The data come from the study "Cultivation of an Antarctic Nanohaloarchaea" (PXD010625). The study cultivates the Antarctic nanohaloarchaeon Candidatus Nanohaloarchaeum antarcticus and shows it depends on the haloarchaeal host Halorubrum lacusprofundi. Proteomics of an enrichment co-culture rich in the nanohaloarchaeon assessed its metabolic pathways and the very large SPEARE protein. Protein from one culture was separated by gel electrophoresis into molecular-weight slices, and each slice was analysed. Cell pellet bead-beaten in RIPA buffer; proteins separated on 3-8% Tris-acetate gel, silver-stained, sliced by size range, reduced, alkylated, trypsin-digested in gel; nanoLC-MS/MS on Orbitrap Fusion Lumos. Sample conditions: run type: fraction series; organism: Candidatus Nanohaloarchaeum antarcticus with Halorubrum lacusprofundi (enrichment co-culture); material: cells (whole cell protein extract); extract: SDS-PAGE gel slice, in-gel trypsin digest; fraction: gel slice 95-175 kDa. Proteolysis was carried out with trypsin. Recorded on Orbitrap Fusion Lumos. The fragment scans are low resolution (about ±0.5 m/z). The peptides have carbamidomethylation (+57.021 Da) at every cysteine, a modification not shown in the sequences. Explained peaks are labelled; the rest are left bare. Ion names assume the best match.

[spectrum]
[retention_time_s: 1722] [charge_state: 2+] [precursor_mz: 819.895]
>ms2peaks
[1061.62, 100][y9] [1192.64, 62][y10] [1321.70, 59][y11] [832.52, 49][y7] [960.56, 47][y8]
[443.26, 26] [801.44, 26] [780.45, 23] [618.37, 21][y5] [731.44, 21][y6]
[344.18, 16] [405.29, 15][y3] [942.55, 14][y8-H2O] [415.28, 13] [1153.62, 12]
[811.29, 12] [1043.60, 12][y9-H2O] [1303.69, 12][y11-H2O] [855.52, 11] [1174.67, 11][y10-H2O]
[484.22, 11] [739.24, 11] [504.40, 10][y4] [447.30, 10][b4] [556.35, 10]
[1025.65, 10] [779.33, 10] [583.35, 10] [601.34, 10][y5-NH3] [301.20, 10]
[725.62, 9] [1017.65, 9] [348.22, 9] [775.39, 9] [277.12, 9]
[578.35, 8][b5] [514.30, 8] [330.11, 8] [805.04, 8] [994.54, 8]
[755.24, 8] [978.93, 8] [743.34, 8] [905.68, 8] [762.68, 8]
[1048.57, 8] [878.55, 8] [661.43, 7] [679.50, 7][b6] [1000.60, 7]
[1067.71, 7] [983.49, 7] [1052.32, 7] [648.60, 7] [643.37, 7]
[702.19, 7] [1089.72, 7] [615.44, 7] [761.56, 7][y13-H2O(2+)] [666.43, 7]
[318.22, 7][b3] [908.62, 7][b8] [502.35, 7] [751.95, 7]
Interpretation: VAM[+15.9949]EMTQTLNVTER
ID confidence: 0.99
Chemical formula: C66H115N19O25S2 | Intensity explained: 53% | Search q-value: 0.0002 | Precursor neutral mass: 1637.775 Da